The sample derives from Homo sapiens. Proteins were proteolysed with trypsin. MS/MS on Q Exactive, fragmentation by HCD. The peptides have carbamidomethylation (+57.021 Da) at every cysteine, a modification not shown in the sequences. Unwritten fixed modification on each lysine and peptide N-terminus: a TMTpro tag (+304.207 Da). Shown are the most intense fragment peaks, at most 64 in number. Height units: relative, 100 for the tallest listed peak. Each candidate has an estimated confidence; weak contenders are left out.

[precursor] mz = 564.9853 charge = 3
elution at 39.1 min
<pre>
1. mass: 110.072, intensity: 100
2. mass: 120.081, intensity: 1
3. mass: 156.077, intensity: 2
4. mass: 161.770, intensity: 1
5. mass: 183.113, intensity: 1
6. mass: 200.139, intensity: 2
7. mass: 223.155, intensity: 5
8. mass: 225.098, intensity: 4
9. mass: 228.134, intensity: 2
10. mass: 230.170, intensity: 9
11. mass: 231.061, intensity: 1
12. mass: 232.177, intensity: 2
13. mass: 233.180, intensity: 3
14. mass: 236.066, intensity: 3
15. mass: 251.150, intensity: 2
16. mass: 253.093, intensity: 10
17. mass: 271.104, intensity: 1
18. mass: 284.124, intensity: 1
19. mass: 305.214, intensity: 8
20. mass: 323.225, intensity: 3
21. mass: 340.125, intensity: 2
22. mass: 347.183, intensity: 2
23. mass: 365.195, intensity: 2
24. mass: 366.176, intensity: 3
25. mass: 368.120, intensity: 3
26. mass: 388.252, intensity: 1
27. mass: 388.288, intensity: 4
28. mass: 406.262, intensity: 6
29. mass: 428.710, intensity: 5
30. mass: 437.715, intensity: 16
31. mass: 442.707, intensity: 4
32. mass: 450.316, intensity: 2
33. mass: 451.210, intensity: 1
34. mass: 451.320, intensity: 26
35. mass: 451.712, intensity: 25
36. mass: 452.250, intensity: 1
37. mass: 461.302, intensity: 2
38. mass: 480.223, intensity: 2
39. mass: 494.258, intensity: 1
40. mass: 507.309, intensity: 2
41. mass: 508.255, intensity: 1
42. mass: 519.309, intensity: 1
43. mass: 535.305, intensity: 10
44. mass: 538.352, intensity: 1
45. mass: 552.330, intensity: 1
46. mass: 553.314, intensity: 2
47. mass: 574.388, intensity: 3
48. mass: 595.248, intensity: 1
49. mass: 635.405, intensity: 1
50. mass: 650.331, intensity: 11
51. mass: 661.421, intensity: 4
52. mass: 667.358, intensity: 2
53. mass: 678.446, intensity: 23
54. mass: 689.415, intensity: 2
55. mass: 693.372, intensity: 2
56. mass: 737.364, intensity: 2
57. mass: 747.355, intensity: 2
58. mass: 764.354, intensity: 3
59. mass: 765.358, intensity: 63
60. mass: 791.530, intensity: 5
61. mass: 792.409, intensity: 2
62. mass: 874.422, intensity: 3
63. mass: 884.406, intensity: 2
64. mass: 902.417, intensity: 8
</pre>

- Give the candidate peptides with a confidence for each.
    TEN[Deamidated]DHINLK (0.99)

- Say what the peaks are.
  m/z 110.072: imm H
m/z 200.139: IN-CO internal
m/z 223.155: HI-CO internal
m/z 225.098: DH-CO internal
m/z 228.134: IN internal
m/z 231.061: N[Deamidated]D internal
m/z 251.150: HI internal
m/z 253.093: DH internal
m/z 305.214: whole tag
m/z 365.195: HIN internal
m/z 366.176: DHI internal
m/z 368.120: N[Deamidated]DH internal
m/z 406.262: b1
m/z 442.707: b5-H2O^2+
m/z 451.320: y1
m/z 451.712: b5^2+
m/z 480.223: DHIN internal
m/z 507.309: a2
m/z 508.255: b6^2+
m/z 535.305: b2
m/z 650.331: b3
m/z 661.421: y3-NH3
m/z 678.446: y3
m/z 737.364: a4
m/z 747.355: b4-H2O
m/z 765.358: b4
m/z 791.530: y4
m/z 874.422: a5
m/z 884.406: b5-H2O
m/z 902.417: b5

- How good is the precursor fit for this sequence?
  The m/z calculates to 564.9853, so the error is +0.1 ppm.

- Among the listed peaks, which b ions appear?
  b1, b2, b3, b4, b5 and b6.